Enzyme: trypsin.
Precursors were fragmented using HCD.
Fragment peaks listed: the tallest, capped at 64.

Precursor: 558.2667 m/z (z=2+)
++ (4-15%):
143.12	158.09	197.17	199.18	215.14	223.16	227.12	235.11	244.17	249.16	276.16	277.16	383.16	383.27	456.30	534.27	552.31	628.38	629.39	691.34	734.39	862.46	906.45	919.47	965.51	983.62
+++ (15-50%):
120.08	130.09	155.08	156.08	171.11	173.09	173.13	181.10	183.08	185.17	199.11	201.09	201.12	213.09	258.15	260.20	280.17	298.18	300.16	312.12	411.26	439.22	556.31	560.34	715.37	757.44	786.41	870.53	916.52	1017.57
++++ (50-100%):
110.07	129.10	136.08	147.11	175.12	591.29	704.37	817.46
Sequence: EAEAYLYEK
How sure: confident, 99%
Theoretical neutral mass: 1114.5183 Da; Precursor error: +0.5 ppm; Explained intensity: 28%; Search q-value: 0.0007; Residues the ladder does not order: E1-A2
Labelled peaks:
| m/z | ion |
|---|---|
| 147.11 | y1 |
| 276.16 | y2 |
| 439.22 | y3 |
| 552.31 | y4 |
| 715.37 | y5 |
| 786.41 | y6 |
| 201.09 | b2 |
| 129.10 | y1-H2O |
| 130.09 | y1-NH3 |
| 258.15 | y2-H2O |
| 183.08 | b2-H2O |
| 312.12 | b3-H2O |
| 383.16 | b4-H2O |
| 173.09 | a2 |
| 136.08 | imm. Y |